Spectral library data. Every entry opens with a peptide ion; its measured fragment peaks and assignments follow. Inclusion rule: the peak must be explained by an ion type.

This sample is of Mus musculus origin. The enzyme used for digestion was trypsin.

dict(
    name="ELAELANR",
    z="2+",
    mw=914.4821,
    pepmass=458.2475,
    productMz=np.array([673.36, 215.14, 473.28, 360.20, 175.12, 602.33, 201.09, 102.06, 225.12, 243.13, 584.31, 289.16, 296.16, 173.09, 314.17, 157.13, 158.09, 272.13, 112.09, 425.21, 343.17, 185.13, 786.44, 186.09, 456.26]),
    rel_int=np.array([100, 91, 79, 53, 52, 50, 42, 24, 16, 16, 15, 14, 14, 13, 10, 10, 10, 9, 6, 6, 6, 5, 4, 4, 3]),
    label=["y6", "a2", "y4", "y3", "y1", "y5", "int. AE", "a1", "b2-H2O", "b2", "y5-H2O", "y2", "b3-H2O", "int. AE-CO", "b3", "int. LA-CO", "y1-NH3", "y2-NH3", "imm. R-NH3", "b4-H2O", "y3-NH3", "int. LA", "y7", "int. AN", "y4-NH3"]
)
Probability: 99%